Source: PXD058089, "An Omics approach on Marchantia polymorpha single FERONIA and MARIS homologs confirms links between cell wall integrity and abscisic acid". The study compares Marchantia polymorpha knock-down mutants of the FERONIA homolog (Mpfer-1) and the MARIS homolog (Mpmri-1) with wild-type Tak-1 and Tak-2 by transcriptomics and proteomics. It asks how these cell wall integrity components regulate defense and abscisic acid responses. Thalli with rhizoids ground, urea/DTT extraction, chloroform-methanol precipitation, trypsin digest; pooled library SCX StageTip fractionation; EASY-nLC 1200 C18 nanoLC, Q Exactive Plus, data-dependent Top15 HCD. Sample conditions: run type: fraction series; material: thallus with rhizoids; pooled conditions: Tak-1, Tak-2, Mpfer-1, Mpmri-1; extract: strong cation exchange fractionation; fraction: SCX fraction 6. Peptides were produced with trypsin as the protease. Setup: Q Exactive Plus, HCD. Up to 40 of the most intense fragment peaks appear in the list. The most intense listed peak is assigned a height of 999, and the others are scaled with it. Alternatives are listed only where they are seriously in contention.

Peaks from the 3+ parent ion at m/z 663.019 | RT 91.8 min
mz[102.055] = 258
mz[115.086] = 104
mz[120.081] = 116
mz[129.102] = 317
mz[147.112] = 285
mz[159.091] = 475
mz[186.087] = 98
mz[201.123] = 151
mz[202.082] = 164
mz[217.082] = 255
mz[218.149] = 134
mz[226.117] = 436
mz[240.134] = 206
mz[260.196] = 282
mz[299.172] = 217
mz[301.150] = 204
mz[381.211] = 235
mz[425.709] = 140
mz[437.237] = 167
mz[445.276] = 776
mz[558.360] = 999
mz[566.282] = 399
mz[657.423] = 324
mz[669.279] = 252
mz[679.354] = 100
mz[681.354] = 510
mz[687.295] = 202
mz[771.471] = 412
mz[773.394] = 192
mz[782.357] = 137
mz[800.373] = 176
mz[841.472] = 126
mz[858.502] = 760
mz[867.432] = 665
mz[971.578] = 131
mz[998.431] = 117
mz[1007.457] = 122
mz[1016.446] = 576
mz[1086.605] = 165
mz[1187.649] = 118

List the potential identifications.
1) EKQDDALTDLSNVLGQLK (99%)

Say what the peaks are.
102.06 -> a1, 129.10 -> y1-H2O, 147.11 -> y1, 186.09 -> int. GQ, 201.12 -> int. LS, 202.08 -> int. SN, 240.13 -> b2-H2O, 260.20 -> y2, 299.17 -> int. LGQ, 301.15 -> int. SNV, 445.28 -> y4, 558.36 -> y5, 657.42 -> y6, 669.28 -> b6-H2O, 687.30 -> b6, 771.47 -> y7, 782.36 -> b7-H2O, 800.37 -> b7, 841.47 -> y8-NH3, 858.50 -> y8, 971.58 -> y9, 998.43 -> b9-H2O, 1016.45 -> b9, 1086.61 -> y10, 1187.65 -> y11
Probable second peptide in the scan: ESPQPPLEELWSNVYAK [z=3] - 217.08 -> b2, 218.15 -> y2, 381.21 -> y3, 681.35 -> y6, 867.43 -> y7, 1007.46 -> b9